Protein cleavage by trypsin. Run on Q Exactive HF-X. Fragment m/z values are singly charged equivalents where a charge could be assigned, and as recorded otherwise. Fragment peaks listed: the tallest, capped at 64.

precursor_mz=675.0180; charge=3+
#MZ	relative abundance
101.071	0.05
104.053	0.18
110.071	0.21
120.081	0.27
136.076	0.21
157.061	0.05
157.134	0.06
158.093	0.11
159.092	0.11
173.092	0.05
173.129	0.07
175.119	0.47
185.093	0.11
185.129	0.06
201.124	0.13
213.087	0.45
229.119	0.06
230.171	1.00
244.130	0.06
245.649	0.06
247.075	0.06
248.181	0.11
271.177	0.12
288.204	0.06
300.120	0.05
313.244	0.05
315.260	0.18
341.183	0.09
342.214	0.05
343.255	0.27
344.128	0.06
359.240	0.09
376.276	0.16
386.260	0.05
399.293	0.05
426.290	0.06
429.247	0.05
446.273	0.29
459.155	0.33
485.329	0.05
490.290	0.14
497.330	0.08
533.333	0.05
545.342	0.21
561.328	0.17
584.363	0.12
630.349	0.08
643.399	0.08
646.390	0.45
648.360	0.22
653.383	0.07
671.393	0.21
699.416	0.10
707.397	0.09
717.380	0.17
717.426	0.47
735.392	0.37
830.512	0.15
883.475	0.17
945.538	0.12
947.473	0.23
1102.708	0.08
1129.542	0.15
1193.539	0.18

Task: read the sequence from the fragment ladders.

For precursor m/z 675.0180 and charge 3+: neutral mass 2022.032 Da.

y ions, from the C-terminus, starting at water plus a proton (19.018):
y1 175.119: +156.101 = R
y2 288.204: +113.085 = L/I
y3 359.240: +71.036 = A
y4 446.273: +87.033 = S
y5 545.342: +99.069 = V
y6 646.390: +101.048 = T
y7 717.426: +71.036 = A
y8 830.512: +113.086 = L/I
y9 945.538: +115.026 = D
From the last y ion to the intact peptide (MH+): 1077.50 = residues not identified by this step

b series | from N-terminus | start H+ (1.007):
b1 343.255: +342.248 = L/I with the terminal +229.16
b2 490.290: +147.035 = M(+15.99)
b3 561.328: +71.038 = A
b4 648.360: +87.032 = S
b5 735.392: +87.032 = S
b7 947.473: +212.081 = tentatively D + P, order unknown
b9 1193.539: +246.066 = tentatively D + M, order unknown

The complement of y 945.538 lies 131.04 from b 947.473: M

So far the sequence reads [TMT6plex]-LM[Oxidation]ASS[212.081]MDLATVSALR, with masses in place of the unread parts. L stands for leucine or isoleucine, which have the same mass.

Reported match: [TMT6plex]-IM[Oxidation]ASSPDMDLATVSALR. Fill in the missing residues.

The gap of 212.081 is PD, calculated 212.080.
Peptide mass: 2022.033 Da (calculated).

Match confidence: 99%
Annotation: 104.053 = Imm-M | 157.134 = internal LA-CO | 158.093 = y1-NH3 | 173.092 = internal AT | 173.129 = internal TV-CO | 175.119 = y1 | 185.093 = internal SP | 185.129 = internal LA | 201.124 = internal TV | 213.087 = internal PD | 229.119 = internal DL | 230.171 = cleaved tag | 247.075 = internal DM | 271.177 = y2-NH3 | 288.204 = y2 | 300.120 = internal SPD | 315.260 = a1 | 342.214 = y3-NH3 | 343.255 = b1 | 344.128 = internal PDM | 359.240 = y3 | 426.290 = b2-CH4SO | 429.247 = y4-NH3 | 446.273 = y4 | 459.155 = internal PDMD | 490.290 = b2 | 497.330 = b3-CH4SO | 533.333 = a3 | 545.342 = y5 | 561.328 = b3 | 584.363 = b4-CH4SO | 630.349 = b4-H2O | 646.390 = y6 | 648.360 = b4 | 671.393 = b5-CH4SO | 699.416 = y7-H2O | 707.397 = a5 | 717.380 = b5-H2O | 717.426 = y7 | 735.392 = b5 | 830.512 = y8 | 883.475 = b7-CH4SO | 945.538 = y9 | 947.473 = b7 | 1129.542 = b9-CH4SO | 1193.539 = b9